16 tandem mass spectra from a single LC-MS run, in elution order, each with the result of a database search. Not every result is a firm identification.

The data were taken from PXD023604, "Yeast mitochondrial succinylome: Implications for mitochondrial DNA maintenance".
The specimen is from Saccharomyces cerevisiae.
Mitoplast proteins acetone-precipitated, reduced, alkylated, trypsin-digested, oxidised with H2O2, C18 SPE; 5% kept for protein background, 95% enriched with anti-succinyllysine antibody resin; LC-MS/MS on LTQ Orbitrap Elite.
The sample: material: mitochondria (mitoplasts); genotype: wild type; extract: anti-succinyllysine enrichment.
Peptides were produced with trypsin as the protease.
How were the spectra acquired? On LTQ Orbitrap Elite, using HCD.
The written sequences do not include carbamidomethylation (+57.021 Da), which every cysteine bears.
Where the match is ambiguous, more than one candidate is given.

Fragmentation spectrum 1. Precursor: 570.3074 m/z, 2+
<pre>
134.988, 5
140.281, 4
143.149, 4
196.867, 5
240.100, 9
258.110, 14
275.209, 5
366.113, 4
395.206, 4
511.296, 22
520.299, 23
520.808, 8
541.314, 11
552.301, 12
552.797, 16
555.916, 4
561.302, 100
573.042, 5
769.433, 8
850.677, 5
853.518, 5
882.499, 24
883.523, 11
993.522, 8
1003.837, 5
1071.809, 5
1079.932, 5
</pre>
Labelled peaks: 240.10 = b2-18 | 258.11 = b2 | 275.21 = y2 | 395.21 = internal EHK | 541.31 = y4 | 561.30 = p-18^2 | 769.43 = y5 | 882.50 = y6 | 993.52 = y7-17
ID: EQLK(succ)EHKK, medium, 70%
Measured neutral mass: 1138.600 Da

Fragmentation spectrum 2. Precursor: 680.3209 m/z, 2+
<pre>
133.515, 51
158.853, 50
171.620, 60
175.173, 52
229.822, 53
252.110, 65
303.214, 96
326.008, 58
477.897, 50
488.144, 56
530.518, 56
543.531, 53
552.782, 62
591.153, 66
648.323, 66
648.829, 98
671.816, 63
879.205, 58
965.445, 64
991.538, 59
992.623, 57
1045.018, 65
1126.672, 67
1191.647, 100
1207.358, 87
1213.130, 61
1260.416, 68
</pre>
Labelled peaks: none
ID: none found
Measured neutral mass: 1358.627 Da

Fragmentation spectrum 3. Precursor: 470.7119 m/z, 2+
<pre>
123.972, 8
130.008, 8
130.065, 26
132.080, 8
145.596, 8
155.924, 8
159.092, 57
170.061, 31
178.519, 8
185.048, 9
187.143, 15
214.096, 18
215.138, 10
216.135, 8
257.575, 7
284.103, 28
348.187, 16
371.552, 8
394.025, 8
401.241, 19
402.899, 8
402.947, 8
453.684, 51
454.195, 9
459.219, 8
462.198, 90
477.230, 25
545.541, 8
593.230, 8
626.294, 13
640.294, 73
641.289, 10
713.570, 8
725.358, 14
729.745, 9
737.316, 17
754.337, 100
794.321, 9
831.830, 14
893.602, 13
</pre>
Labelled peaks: 159.09 = W immonium | 216.14 = y2-18 | 284.10 = b2-17 | 348.19 = y3 | 459.22 = y4-18 | 462.20 = p-17^2 | 477.23 = y4 | 593.23 = b4 | 640.29 = y5 | 737.32 = y6-17 | 754.34 = y6
ID: WNYENSK, fairly high, 95%
Modifications: none
Elemental formula: C42H57N11O14
Explained intensity: 54%
Bonds covered: 4 of 6
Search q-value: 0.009
Organism: Saccharomyces cerevisiae
Measured neutral mass: 939.409 Da

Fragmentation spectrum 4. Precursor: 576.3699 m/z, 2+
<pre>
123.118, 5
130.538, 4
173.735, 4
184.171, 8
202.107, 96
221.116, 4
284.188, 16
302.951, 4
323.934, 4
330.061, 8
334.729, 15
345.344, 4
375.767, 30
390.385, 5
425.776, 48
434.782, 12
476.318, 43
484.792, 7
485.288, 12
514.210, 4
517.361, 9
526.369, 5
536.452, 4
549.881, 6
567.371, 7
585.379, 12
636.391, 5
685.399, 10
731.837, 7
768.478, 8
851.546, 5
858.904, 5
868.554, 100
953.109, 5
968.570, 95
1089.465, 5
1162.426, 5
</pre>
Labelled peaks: none
ID: none found
Measured neutral mass: 1150.725 Da

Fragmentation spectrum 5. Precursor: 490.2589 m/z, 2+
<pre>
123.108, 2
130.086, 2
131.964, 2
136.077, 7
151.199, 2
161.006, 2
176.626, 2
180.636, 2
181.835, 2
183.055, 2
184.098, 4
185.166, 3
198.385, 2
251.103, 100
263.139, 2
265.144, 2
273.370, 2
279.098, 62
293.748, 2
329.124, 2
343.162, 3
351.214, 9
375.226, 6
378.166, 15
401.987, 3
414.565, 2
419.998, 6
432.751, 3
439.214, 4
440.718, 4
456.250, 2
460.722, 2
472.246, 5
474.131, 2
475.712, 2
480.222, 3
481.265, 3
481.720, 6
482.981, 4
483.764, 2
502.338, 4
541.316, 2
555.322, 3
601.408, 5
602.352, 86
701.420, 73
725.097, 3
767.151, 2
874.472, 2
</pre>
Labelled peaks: 130.09 = y1-17 | 136.08 = Y immonium | 251.10 = a2 | 263.14 = internal YV | 279.10 = b2 | 343.16 = internal NK(succ) | 351.21 = y5^2 | 375.23 = y2 | 378.17 = b3 | 472.25 = y3-17 | 602.35 = y4 | 701.42 = y5
ID: DYVLNK(succ)K, very low, 25%; DYVLNKK(succ), very low, 20%
Measured neutral mass: 978.503 Da

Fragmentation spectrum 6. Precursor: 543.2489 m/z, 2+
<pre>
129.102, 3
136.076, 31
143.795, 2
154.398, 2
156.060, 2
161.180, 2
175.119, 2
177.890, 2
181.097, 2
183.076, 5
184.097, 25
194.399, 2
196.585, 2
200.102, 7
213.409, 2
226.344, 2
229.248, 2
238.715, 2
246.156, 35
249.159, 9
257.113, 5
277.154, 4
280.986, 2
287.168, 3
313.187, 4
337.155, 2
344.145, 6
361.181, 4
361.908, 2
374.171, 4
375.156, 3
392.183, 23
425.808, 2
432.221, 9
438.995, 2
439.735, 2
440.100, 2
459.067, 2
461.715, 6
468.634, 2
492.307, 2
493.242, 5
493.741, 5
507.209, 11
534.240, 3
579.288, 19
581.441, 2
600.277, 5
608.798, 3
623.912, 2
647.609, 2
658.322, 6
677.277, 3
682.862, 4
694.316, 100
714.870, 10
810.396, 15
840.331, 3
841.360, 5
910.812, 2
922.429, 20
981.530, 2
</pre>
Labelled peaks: none
ID: unidentified
Measured neutral mass: 1084.483 Da

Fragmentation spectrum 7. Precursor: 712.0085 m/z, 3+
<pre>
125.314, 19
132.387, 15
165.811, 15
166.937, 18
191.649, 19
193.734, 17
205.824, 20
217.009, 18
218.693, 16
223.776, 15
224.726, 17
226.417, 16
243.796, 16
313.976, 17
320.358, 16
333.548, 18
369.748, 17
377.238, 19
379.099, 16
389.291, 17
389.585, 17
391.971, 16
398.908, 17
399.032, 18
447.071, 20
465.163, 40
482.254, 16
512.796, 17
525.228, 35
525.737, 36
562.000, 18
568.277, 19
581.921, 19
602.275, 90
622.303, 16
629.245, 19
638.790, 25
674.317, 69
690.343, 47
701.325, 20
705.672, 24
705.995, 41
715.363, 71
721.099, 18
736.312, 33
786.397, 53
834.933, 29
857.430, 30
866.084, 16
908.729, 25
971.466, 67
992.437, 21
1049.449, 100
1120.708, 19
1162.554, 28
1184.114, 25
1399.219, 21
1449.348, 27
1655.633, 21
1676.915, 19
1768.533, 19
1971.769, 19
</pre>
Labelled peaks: none
ID: no reliable match
Measured neutral mass: 2133.004 Da

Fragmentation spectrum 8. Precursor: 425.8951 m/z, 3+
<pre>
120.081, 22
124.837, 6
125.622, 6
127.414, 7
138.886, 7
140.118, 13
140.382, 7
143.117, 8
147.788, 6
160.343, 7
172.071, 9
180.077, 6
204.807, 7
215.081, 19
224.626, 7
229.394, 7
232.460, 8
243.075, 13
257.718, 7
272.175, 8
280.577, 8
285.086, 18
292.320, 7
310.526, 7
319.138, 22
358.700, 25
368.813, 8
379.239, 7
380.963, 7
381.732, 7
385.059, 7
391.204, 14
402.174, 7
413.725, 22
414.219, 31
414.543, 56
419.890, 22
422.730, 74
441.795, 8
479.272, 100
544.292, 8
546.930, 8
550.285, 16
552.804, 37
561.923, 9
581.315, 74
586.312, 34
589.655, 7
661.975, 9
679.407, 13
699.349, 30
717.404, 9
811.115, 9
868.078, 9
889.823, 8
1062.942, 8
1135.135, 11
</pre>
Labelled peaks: none
ID: no peptide assigned
Measured neutral mass: 1274.663 Da

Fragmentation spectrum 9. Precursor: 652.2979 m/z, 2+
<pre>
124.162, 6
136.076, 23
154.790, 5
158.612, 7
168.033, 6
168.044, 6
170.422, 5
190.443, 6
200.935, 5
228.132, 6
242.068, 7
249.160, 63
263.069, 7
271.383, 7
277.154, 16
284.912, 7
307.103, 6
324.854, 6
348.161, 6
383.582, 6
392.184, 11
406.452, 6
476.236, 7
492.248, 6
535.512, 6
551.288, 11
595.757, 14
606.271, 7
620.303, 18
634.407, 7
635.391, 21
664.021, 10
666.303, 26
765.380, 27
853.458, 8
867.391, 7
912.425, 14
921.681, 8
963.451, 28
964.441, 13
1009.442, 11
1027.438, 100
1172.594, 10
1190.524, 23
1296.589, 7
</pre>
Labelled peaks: none
ID: unknown
Measured neutral mass: 1302.581 Da

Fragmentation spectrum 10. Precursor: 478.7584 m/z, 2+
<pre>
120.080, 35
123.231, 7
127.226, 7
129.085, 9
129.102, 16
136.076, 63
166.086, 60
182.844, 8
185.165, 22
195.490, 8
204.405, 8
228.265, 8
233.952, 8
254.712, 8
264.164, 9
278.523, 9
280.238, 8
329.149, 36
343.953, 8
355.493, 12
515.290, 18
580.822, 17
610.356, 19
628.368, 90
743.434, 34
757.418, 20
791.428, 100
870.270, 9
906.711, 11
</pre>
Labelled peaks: none
ID: none found
Measured neutral mass: 955.502 Da

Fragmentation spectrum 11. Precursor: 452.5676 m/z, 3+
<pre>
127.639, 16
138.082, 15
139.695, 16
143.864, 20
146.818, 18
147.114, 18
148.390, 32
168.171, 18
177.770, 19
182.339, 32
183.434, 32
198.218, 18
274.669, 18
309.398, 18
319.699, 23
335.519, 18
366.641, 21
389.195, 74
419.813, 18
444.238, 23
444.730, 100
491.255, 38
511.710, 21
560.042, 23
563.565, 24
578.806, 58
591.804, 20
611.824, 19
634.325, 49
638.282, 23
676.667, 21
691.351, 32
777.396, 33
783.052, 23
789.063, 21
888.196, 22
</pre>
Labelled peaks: none
ID: no peptide assigned
Measured neutral mass: 1354.681 Da

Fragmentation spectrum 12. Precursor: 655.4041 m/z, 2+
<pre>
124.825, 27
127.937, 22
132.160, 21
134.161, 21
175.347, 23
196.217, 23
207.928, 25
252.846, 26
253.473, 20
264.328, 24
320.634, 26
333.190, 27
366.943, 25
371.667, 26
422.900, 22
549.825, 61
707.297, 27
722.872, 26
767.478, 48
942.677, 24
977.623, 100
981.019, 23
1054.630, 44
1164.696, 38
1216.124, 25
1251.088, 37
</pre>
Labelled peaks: 333.19 = y2 | 767.48 = b7 | 977.62 = b9 | 1054.63 = y9
ID: VRPSLLTPLWK, low, 55%
Measured neutral mass: 1308.794 Da

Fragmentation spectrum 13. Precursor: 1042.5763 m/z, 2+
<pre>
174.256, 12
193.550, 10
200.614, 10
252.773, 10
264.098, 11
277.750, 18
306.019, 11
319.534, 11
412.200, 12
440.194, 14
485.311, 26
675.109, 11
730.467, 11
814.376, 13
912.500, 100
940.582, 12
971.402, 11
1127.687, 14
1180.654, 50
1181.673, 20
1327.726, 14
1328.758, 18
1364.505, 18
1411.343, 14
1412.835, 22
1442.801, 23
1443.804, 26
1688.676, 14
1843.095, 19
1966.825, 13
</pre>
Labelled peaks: none
ID: unknown
Measured neutral mass: 2083.138 Da

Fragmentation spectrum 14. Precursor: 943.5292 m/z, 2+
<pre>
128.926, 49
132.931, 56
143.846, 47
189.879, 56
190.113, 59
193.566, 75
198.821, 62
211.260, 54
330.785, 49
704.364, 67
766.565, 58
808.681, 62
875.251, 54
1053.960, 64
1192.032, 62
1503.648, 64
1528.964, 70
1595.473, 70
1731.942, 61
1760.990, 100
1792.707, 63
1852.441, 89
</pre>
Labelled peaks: none
ID: no reliable match
Measured neutral mass: 1885.044 Da

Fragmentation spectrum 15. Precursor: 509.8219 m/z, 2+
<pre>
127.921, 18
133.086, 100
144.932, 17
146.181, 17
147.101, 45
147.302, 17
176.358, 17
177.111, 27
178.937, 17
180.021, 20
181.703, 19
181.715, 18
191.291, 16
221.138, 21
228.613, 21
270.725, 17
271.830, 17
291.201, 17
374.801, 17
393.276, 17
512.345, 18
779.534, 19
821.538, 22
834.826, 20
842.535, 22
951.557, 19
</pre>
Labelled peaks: none
ID: unidentified
Measured neutral mass: 1017.629 Da

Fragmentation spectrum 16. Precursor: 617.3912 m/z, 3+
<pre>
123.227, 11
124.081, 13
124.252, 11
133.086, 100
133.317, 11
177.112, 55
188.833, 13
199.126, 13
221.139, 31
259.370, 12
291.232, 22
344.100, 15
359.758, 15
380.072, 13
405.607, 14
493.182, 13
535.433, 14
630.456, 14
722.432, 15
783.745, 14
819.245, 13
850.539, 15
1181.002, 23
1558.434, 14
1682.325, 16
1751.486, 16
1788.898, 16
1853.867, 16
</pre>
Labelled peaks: none
ID: no peptide assigned
Measured neutral mass: 1849.152 Da